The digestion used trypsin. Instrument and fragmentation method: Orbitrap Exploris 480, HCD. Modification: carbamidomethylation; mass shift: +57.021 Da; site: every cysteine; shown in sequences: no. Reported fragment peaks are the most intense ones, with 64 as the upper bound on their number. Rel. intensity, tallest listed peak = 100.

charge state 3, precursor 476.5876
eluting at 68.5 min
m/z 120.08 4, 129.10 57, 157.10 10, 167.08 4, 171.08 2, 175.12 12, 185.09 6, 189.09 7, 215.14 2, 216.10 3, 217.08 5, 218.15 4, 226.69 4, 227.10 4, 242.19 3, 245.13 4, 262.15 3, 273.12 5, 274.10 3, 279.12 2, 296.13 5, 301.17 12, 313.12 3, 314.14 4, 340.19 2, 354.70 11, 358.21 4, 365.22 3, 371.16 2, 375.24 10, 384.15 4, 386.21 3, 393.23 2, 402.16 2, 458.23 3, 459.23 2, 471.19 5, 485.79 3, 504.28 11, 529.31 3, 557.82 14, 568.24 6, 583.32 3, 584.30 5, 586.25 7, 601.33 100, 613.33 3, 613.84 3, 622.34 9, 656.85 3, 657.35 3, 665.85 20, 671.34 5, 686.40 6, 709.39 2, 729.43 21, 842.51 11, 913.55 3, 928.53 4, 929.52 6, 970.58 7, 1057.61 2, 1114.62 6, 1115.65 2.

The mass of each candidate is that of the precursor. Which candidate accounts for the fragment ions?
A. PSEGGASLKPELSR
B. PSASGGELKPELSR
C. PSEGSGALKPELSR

PSEGSGALKPELSR, labeled C.

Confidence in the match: almost certain, 99%
Peak identities: 157.10 -> a2, 167.08 -> b2-18, 175.12 -> y1, 185.09 -> b2, 189.09 -> int. SE-28, 216.10 -> int. SGA, 217.08 -> int. SE, 227.10 -> int. PE, 242.19 -> int. LK, 245.13 -> y2-17, 262.15 -> y2, 273.12 -> int. GSGA, 274.10 -> int. SEG, 296.13 -> b3-18, 301.17 -> y5^2, 314.14 -> b3, 340.19 -> int. PEL, 358.21 -> y3-17, 365.22 -> y6^2, 371.16 -> b4, 375.24 -> y3, 485.79 -> y9^2, 504.28 -> y4, 529.31 -> y10^2, 557.82 -> y11^2, 568.24 -> b7-18, 583.32 -> y5-18, 584.30 -> y5-17, 586.25 -> b7, 601.33 -> y5, 613.33 -> y12-18^2, 613.84 -> y12-18^2 isotope, 622.34 -> y12^2, 656.85 -> y13-18^2, 657.35 -> y13-17^2, 665.85 -> y13^2, 729.43 -> y6, 842.51 -> y7, 913.55 -> y8, 970.58 -> y9, 1057.61 -> y10, 1114.62 -> y11